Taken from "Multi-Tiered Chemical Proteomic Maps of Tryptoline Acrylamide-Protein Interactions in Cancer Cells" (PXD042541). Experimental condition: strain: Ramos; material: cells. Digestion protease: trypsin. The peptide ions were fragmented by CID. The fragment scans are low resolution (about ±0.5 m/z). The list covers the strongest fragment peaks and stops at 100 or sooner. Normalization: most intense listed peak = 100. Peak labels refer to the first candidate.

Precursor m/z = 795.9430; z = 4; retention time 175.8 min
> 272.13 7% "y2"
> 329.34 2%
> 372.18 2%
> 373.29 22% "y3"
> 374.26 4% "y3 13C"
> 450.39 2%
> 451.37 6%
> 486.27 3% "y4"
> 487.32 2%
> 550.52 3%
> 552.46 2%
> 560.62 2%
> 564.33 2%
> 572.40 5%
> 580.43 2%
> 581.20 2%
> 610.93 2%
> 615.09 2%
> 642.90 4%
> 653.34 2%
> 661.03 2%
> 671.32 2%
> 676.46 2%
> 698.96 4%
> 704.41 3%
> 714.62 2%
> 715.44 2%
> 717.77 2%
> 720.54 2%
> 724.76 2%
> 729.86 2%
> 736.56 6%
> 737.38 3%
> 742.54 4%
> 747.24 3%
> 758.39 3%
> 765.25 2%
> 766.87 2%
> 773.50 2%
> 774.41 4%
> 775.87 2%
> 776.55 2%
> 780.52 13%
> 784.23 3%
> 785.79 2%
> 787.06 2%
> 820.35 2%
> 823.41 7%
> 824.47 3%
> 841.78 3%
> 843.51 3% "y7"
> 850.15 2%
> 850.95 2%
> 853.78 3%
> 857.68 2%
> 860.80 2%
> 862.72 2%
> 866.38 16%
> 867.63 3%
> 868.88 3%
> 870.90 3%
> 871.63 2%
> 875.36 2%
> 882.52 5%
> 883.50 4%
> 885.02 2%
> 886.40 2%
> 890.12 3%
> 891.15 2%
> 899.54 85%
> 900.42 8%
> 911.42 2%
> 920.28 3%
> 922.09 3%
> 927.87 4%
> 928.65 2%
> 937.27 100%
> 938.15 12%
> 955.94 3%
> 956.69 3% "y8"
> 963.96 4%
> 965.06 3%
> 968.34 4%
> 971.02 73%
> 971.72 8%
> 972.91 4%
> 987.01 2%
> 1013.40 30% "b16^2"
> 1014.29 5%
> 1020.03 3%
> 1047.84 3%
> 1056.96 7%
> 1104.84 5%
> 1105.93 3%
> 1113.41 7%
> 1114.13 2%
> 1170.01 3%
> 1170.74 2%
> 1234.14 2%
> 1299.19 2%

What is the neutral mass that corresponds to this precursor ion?
3179.743 Da = 4 × (m/z − 1.00728).

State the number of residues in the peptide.
Its length is 26 residues.

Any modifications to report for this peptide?
Yes, it is modified: a TMTpro tag on the N-terminus.

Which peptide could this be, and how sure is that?
[+304.2071]-VLETPQEIHTVSSEAVSLLEEVITPR
Est. probability: 99%

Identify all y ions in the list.
y2, y3, y4, y7 and y8.

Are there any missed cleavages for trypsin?
Zero.

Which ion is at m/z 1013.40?
m/z 1013.40 corresponds to b16^2, i.e. the first 16 residues (VLETPQEIHTVSSEAV), charge 2+.